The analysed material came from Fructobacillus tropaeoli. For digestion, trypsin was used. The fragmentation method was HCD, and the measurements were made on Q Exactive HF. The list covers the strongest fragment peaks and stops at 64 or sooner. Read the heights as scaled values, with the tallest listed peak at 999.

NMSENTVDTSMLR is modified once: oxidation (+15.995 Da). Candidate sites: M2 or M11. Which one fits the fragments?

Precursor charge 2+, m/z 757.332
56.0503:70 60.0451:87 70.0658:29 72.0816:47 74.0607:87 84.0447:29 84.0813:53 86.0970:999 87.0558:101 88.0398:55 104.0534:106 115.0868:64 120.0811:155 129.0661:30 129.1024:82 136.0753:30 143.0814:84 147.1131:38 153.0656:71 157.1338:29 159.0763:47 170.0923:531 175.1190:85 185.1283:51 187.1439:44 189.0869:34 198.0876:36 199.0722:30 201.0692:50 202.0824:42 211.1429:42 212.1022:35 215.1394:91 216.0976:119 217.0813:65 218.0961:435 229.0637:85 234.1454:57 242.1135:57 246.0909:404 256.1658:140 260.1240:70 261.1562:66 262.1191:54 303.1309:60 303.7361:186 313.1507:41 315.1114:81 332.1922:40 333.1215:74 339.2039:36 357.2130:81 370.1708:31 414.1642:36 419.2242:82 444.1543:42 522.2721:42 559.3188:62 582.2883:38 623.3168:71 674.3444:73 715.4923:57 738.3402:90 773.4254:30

M11 accounts for b2 at 246.0909, b3 at 333.1215 and y6 at 738.3402, which M2 cannot do. Answer: M11 (NMSENTVDTSM[Oxidation]LR).

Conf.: secure, 98%
Fragment matches: y1 = 175.12 | y4 = 522.27 | y5 = 623.32 | y6 = 738.34 | b2 = 246.09 | b3 = 333.12 | y5-CH4SO = 559.32 | y6-CH4SO = 674.34 | b2-NH3 = 229.06 | b3-H2O = 315.11 | b4-H2O = 444.15 | a1 = 87.06 | a2 = 218.10 | int. TS = 189.09 | int. NT-H2O = 198.09 | int. SE-H2O = 199.07 | int. NT = 216.10 | int. SE = 217.08 | immonium S = 60.05 | immonium V = 72.08 | immonium T = 74.06 | immonium E-H2O = 84.04 | immonium L/I = 86.10 | immonium D = 88.04 | immonium M = 104.05
Probable second peptide in the scan: AAITNSPEM[Oxidation]YSANK/2 at m/z 756.86, with b2 = 143.08 | y1 = 147.11 | b3 = 256.17 | y2 = 261.16 | y3 = 332.19 | b4 = 357.21 | y4 = 419.22 | y5 = 582.29